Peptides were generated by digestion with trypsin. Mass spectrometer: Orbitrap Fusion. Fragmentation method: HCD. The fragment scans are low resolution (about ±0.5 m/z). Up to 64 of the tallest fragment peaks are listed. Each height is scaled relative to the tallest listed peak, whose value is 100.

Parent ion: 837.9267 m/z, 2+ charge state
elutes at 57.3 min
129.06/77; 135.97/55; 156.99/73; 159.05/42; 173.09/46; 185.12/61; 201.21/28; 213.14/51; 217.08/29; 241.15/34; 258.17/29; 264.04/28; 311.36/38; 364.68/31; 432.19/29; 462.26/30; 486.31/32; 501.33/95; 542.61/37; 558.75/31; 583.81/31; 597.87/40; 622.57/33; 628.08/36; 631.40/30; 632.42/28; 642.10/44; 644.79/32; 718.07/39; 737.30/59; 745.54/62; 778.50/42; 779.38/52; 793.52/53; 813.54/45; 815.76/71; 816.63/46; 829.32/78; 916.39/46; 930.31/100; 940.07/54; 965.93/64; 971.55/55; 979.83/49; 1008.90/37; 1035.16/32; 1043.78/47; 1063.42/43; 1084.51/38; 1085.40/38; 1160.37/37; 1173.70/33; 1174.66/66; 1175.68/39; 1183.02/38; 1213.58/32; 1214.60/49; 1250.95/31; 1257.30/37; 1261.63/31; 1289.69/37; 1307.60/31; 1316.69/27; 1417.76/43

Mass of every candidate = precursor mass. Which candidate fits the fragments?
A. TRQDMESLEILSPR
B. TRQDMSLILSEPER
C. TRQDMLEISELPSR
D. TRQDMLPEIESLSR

D, peptide TRQDMLPEIESLSR. Matching the b and y ions to the spectrum gives 8 for A, 7 for B, 10 for C and 15 for D.

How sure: confident
Interpreted peaks: y4 (462.26), y8 (930.31), y9 (1043.78), y10 (1174.66), y11 (1289.69), y12 (1417.76), b2 (258.17), b4 (501.33), b6 (745.54), b8 (971.55), b9 (1084.51), b10 (1213.58), precursor-H2O²⁺ (829.32), y10+i (1175.68)